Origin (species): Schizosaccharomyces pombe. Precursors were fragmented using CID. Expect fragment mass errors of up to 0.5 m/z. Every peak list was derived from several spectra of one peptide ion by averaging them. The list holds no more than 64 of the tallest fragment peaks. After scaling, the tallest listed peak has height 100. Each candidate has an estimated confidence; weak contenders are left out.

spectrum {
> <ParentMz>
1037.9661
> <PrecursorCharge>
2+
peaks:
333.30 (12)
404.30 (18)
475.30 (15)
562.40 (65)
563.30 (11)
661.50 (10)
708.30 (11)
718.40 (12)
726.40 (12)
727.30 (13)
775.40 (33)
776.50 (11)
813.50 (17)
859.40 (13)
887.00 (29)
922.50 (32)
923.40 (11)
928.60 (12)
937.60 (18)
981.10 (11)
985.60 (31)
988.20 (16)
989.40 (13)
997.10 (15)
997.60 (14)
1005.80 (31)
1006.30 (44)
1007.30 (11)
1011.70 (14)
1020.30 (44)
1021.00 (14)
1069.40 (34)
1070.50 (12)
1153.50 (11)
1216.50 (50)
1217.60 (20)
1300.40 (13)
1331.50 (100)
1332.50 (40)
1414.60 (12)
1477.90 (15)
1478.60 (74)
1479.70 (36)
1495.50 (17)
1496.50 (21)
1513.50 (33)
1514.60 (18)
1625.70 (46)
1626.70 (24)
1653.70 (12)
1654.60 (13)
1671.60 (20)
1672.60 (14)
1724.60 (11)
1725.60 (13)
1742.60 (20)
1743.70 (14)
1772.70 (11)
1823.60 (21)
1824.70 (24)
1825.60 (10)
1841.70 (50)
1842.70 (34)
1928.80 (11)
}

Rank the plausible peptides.
NSTFFFDFM(ox)M(ox)GGVSAAVSK
Match probability: 99%

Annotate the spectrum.
333.30 is y3, 404.30 is y4, 475.30 is y5, 562.40 is y6, 563.30 is y6 isotope, 661.50 is y7, 718.40 is y8, 727.30 is b6-NH3, 775.40 is y9, 776.50 is y9 isotope, 813.50 is y15++, 859.40 is b7, 887.00 is y16++, 922.50 is y10, 923.40 is y10 isotope, 937.60 is y17++, 981.10 is y18++, 988.20 is b8-H2O, 1006.30 is b8, 1007.30 is b8 isotope, 1069.40 is y11, 1070.50 is y11 isotope, 1153.50 is b9, 1216.50 is y12, 1217.60 is y12 isotope, 1300.40 is b10, 1331.50 is y13, 1332.50 is y13 isotope, 1414.60 is b12, 1478.60 is y14, 1479.70 is y14 isotope, 1495.50 is b13-H2O, 1496.50 is b13-NH3, 1513.50 is b13, 1514.60 is b13 isotope, 1625.70 is y15, 1626.70 is y15 isotope, 1671.60 is b15, 1672.60 is b15 isotope, 1724.60 is b16-H2O, 1725.60 is b16-NH3, 1742.60 is b16, 1743.70 is b16 isotope, 1772.70 is y16, 1841.70 is b17, 1842.70 is b17 isotope, 1928.80 is b18

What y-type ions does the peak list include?
y3, y4, y5, y6, y7, y8, y9, y10, y11, y12, y13, y14, y15, y16, y17 and y18.

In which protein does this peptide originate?
ADP,ATP carrier protein (anc1, Q09188), residues 24 to 42.

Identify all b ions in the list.
b7, b8, b9, b10, b12, b13, b15, b16, b17 and b18.

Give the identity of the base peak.
mz=1331.50; ion=y13; description=the last 13 residues (DFMMGGVSAAVSK), charge 1+